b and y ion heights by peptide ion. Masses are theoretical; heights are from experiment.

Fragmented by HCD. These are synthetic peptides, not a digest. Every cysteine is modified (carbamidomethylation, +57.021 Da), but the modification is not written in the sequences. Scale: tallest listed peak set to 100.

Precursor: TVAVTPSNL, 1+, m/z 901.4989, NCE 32
531.277 = 28.1 "y_5"
472.277 = 9.6 "b_5"
430.230 = 100.0 "y_4"
371.229 = 12.3 "b_4"
333.177 = 10.0 "y_3"
272.160 = 47.9 "b_3"
246.145 = 16.8 "y_2"
201.123 = 22.5 "b_2"

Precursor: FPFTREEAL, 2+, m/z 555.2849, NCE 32
978.468 = 5.1 "b_8"
962.494 = 46.3 "y_8"
907.431 = 6.5 "b_7"
865.441 = 100.0 "y_7"
718.373 = 42.1 "y_6"
617.325 = 6.0 "y_5"
489.738 = 4.0 "b_8²⁺"
481.751 = 68.4 "y_8²⁺"
454.219 = 3.6 "b_7²⁺"
245.128 = 18.4 "b_2"
203.139 = 7.3 "y_2"
132.102 = 13.9 "y_1"

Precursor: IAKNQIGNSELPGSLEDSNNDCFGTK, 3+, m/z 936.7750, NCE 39
1543.633 = 17.2 "y_14"
1286.495 = 28.3 "y_11"
1168.632 = 13.1 "b_11"
1157.453 = 45.5 "y_10"
1055.548 = 22.1 "b_10"
1042.447 = 61.8 "y_19²⁺"
1042.426 = 61.8 "y_9"
955.394 = 24.7 "y_8"
841.351 = 35.8 "y_7"
820.846 = 10.7 "y_15²⁺"
727.308 = 50.7 "y_6"
668.409 = 20.9 "b_6"
612.281 = 84.2 "y_5"
555.325 = 42.3 "b_5"
452.250 = 89.6 "y_4"
427.266 = 17.0 "b_4"
313.223 = 12.1 "b_3"
305.182 = 100.0 "y_3"
248.160 = 49.4 "y_2"
185.128 = 32.5 "b_2"
147.113 = 65.6 "y_1"

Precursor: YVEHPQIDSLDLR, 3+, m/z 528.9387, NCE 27
1069.495 = 7.8 "b_9"
1056.568 = 54.4 "y_9"
982.463 = 6.7 "b_8"
959.516 = 5.2 "y_8"
867.436 = 7.9 "b_7"
831.457 = 23.9 "y_7"
754.352 = 25.5 "b_6"
718.373 = 54.2 "y_6"
711.373 = 89.1 "y_12²⁺"
661.839 = 100.0 "y_11²⁺"
649.307 = 1.5 "b_11²⁺"
603.346 = 46.3 "y_5"
597.317 = 13.5 "y_10²⁺"
535.251 = 4.1 "b_9²⁺"
528.788 = 63.0 "y_9²⁺"
516.314 = 16.1 "y_4"
491.735 = 11.0 "b_8²⁺"
434.222 = 3.3 "b_7²⁺"
403.230 = 29.1 "y_3"
377.680 = 21.8 "b_6²⁺"
359.690 = 1.0 "y_6²⁺"
302.177 = 1.2 "y_5²⁺"
288.203 = 91.0 "y_2"
263.139 = 31.1 "b_2"
258.661 = 1.7 "y_4²⁺"
175.119 = 4.4 "y_1"

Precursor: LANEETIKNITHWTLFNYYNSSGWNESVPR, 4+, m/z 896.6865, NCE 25
1232.565 = 26.6 "y_11"
1176.587 = 13.9 "b_19²⁺"
1118.522 = 24.7 "y_10"
1110.511 = 9.3 "y_18²⁺"
1095.055 = 40.2 "b_18²⁺"
1031.490 = 38.3 "y_9"
1013.526 = 48.1 "b_9"
1013.523 = 48.1 "b_17²⁺"
956.502 = 21.3 "b_16²⁺"
944.458 = 47.2 "y_8"
887.437 = 25.9 "y_7"
882.968 = 16.3 "b_15²⁺"
826.426 = 21.2 "b_14²⁺"
771.388 = 8.4 "b_7"
701.358 = 53.7 "y_6"
587.315 = 24.1 "y_5"
516.249 = 7.0 "y_9²⁺"
458.272 = 27.1 "y_4"
371.240 = 18.3 "y_3"
272.172 = 100.0 "y_2"
185.128 = 12.2 "b_2"
175.119 = 20.1 "y_1"

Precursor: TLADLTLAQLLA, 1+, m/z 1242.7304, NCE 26
1153.683 = 11.2 "b_11"
1040.599 = 100.0 "b_10"
927.515 = 76.9 "b_9"
799.456 = 54.6 "b_8"
729.451 = 3.4 "y_7"
728.419 = 44.3 "b_7"
615.335 = 39.1 "b_6"
515.319 = 1.7 "y_5"
514.287 = 37.9 "b_5"
444.282 = 4.6 "y_4"
401.203 = 21.4 "b_4"
316.223 = 1.1 "y_3"
286.176 = 4.1 "b_3"
215.139 = 5.1 "b_2"
203.139 = 0.7 "y_2"

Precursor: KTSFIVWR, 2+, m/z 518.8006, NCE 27
908.499 = 100.0 "y_7"
862.482 = 1.9 "b_7"
807.451 = 79.7 "y_6"
720.419 = 14.2 "y_5"
676.403 = 2.7 "b_6"
577.334 = 3.3 "b_5"
573.351 = 13.6 "y_4"
464.250 = 2.5 "b_4"
460.267 = 11.1 "y_3"
454.753 = 1.0 "y_7²⁺"
361.198 = 6.2 "y_2"
317.182 = 1.7 "b_3"
230.150 = 10.0 "b_2"
175.119 = 6.6 "y_1"

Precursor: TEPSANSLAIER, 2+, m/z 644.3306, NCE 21
1057.564 = 12.9 "y_10"
984.500 = 0.2 "b_10"
960.511 = 1.2 "y_9"
873.479 = 1.0 "y_8"
871.416 = 0.1 "b_9"
802.442 = 1.9 "y_7"
800.378 = 0.3 "b_8"
688.399 = 0.7 "y_6"
601.367 = 0.5 "y_5"
600.262 = 0.1 "b_6"
593.807 = 0.7 "y_11²⁺"
529.285 = 100.0 "y_10²⁺"
488.283 = 1.0 "y_4"
486.219 = 0.5 "b_5"
417.246 = 0.5 "y_3"
415.182 = 0.3 "b_4"
328.150 = 0.2 "b_3"
304.162 = 0.6 "y_2"
231.098 = 8.7 "b_2"
175.119 = 0.3 "y_1"

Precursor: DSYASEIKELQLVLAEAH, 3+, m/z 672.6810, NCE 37
1264.606 = 2.8 "b_11"
1136.547 = 5.7 "b_10"
1122.615 = 5.7 "y_10"
1023.463 = 10.1 "b_9"
993.573 = 5.8 "y_9"
880.489 = 3.6 "y_8"
825.957 = 4.9 "y_15²⁺"
790.438 = 2.8 "y_14²⁺"
766.325 = 4.0 "b_7"
752.430 = 13.7 "y_7"
682.401 = 3.6 "y_12²⁺"
653.241 = 3.7 "b_6"
639.346 = 18.9 "y_6"
625.859 = 9.0 "y_11²⁺"
540.278 = 41.6 "y_5"
512.235 = 1.7 "b_9²⁺"
437.167 = 6.9 "b_4"
427.194 = 33.8 "y_4"
366.130 = 15.1 "b_3"
356.156 = 15.9 "y_3"
227.114 = 43.6 "y_2"
203.066 = 11.6 "b_2"
156.077 = 100.0 "y_1"

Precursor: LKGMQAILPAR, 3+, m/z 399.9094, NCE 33
768.473 = 0.5 "y_7"
742.428 = 8.8 "b_7"
640.414 = 8.5 "y_6"
629.344 = 26.7 "b_6"
569.377 = 17.2 "y_5"
558.307 = 3.5 "b_5"
542.818 = 4.9 "y_10²⁺"
456.293 = 63.0 "y_4"
430.248 = 1.4 "b_4"
343.209 = 100.0 "y_3"
315.176 = 1.6 "b_6²⁺"
299.208 = 2.1 "b_3"
279.657 = 1.8 "b_5²⁺"
246.156 = 8.8 "y_2"
242.186 = 4.8 "b_2"
228.650 = 2.1 "y_4²⁺"
175.119 = 43.3 "y_1"
172.108 = 11.5 "y_3²⁺"

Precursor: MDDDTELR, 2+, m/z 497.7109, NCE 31
863.374 = 100.0 "y_7"
748.347 = 65.9 "y_6"
633.320 = 24.4 "y_5"
518.293 = 25.5 "y_4"
477.129 = 2.1 "b_4"
417.246 = 5.9 "y_3"
362.102 = 3.6 "b_3"
288.203 = 15.7 "y_2"
247.075 = 18.3 "b_2"
175.119 = 7.3 "y_1"

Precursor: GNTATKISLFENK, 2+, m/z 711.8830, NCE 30
1276.653 = 6.9 "b_12"
1251.694 = 9.0 "y_11"
1162.610 = 24.1 "b_11"
1150.647 = 32.5 "y_10"
1079.609 = 76.6 "y_9"
1033.568 = 13.8 "b_10"
978.562 = 48.7 "y_8"
886.499 = 21.2 "b_9"
850.467 = 78.8 "y_7"
773.415 = 15.6 "b_8"
737.383 = 73.0 "y_6"
686.383 = 43.4 "b_7"
683.372 = 12.9 "y_12²⁺"
650.351 = 19.8 "y_5"
626.351 = 47.1 "y_11²⁺"
575.827 = 18.9 "y_10²⁺"
573.299 = 11.8 "b_6"
540.308 = 11.1 "y_9²⁺"
537.267 = 40.5 "y_4"
489.785 = 2.7 "y_8²⁺"
445.204 = 20.2 "b_5"
390.198 = 28.2 "y_3"
344.156 = 16.4 "b_4"
273.119 = 47.1 "b_3"
261.156 = 100.0 "y_2"
172.072 = 28.6 "b_2"
147.113 = 37.3 "y_1"

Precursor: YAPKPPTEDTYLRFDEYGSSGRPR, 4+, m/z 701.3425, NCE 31
1172.054 = 3.5 "y_20²⁺"
1123.527 = 2.7 "y_19²⁺"
1123.513 = 2.7 "y_10"
999.478 = 1.3 "b_9"
962.460 = 1.0 "b_16²⁺"
902.442 = 2.8 "y_15²⁺"
856.754 = 3.1 "y_22³⁺"
824.403 = 5.1 "y_21³⁺"
781.705 = 100.0 "y_20³⁺"
770.387 = 0.9 "y_13²⁺"
749.354 = 14.8 "y_19³⁺"
717.003 = 1.9 "y_18³⁺"
696.330 = 1.0 "b_17³⁺"
683.320 = 1.4 "y_17³⁺"
640.306 = 1.7 "y_16³⁺"
635.794 = 0.9 "y_11²⁺"
601.964 = 9.7 "y_15³⁺"
562.260 = 1.4 "y_10²⁺"
557.308 = 1.1 "b_5"
504.746 = 3.8 "y_9²⁺"
440.225 = 3.8 "y_8²⁺"
272.172 = 0.6 "y_2"
235.108 = 5.3 "b_2"
175.119 = 1.0 "y_1"

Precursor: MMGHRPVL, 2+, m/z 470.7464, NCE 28
809.445 = 39.6 "y_7"
678.405 = 100.0 "y_6"
621.383 = 11.8 "y_5"
613.270 = 7.7 "b_5"
484.324 = 12.5 "y_4"
457.169 = 2.0 "b_4"
405.226 = 33.6 "y_7²⁺"
355.665 = 2.1 "b_6²⁺"
339.706 = 29.6 "y_6²⁺"
328.223 = 4.4 "y_3"
320.110 = 3.8 "b_3"
311.195 = 10.9 "y_5²⁺"
307.139 = 0.6 "b_5²⁺"
263.088 = 10.8 "b_2"
231.170 = 1.0 "y_2"
132.102 = 3.1 "y_1"